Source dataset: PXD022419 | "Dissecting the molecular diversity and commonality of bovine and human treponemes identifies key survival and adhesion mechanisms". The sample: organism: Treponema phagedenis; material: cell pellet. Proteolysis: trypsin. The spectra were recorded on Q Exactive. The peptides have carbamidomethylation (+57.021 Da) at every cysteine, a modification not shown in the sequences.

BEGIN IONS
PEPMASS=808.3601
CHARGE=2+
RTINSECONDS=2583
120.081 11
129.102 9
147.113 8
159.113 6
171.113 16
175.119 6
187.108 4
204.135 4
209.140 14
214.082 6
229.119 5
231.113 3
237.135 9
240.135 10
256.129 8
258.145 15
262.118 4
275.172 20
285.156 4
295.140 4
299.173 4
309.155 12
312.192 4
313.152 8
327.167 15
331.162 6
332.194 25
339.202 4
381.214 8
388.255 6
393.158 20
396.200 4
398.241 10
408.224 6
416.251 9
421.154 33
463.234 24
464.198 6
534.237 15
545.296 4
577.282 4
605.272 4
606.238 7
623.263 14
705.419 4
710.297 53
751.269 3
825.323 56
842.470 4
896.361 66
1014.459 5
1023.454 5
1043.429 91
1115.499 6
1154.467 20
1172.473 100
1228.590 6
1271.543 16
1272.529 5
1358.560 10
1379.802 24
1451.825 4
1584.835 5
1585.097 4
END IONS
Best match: LGSSVEFADSCMGQK
Probability: 0.99
Modifications: only the fixed ones
Monoisotopic mass: 1614.7018 Da
Precursor error: +2.4 ppm
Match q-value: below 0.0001
Residues the ladder does not order: L1-G2
Marked peaks:
mz,ion
147.113,y(1)
275.172,y(2)
332.194,y(3)
463.234,y(4)
623.263,y(5)
710.297,y(6)
825.323,y(7)
896.361,y(8)
1043.429,y(9)
1172.473,y(10)
1271.543,y(11)
171.113,b(2)
258.145,b(3)
129.102,y(1)-H2O
606.238,y(5)-NH3
1154.467,y(10)-H2O
240.135,b(3)-H2O
327.167,b(4)-H2O
159.113,int. SV-CO
187.108,int. SV
229.119,int. VE
331.162,int. GSSV
120.081,Imm-F